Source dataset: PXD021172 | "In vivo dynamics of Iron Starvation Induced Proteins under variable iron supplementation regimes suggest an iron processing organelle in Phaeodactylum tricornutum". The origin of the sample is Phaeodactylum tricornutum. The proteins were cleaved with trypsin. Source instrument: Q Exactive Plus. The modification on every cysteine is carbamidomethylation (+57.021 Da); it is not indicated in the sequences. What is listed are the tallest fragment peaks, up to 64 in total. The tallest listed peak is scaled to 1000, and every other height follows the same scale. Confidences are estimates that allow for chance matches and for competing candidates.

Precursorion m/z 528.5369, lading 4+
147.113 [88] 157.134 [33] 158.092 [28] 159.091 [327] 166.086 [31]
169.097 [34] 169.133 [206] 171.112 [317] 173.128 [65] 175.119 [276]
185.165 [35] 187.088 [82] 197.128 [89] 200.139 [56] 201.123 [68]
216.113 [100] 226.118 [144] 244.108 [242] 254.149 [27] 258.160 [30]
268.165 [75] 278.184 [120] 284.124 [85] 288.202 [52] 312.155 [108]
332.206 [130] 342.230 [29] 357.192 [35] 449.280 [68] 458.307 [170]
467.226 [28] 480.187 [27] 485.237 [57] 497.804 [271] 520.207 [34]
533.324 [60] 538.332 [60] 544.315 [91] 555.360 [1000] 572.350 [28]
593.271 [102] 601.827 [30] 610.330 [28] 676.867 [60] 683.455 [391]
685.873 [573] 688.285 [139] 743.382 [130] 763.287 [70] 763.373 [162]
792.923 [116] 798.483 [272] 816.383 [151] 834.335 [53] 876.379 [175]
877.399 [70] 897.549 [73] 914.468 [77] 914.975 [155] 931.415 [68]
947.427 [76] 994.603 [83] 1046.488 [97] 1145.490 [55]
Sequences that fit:
1. AVIGWVDPADAPVDKPGLLR, carrying a sodium ion in place of a proton (+21.982 Da) at an undetermined site - 90%
Ion assignments: 158.092 (y1-NH3), 159.091 (immonium W), 169.097 (internal-PA), 169.133 (internal-PV-CO), 171.112 (b2), 175.119 (y1), 197.128 (internal-PV), 216.113 (internal-GW-CO), 244.108 (internal-GW), 268.165 (internal-APV), 278.184 (y5^2+), 284.124 (internal-PAD), 288.202 (y2), 312.155 (internal-PVD), 332.206 (y9^3+), 342.230 (y6^2+), 357.192 (internal-IGW), 449.280 (y8^2+), 458.307 (y4), 480.187 (internal-GWVD(na)), 497.804 (y9^2+), 533.324 (y10^2+), 538.332 (y5-NH3), 555.360 (y5), 683.455 (y6), 743.382 (y14^2+), 763.373 (b7), 792.923 (y15^2+), 798.483 (y7), 897.549 (y8), 914.468 (y17^2+), 914.975 (y17^2+ M+1), 994.603 (y9), 1046.488 (b10)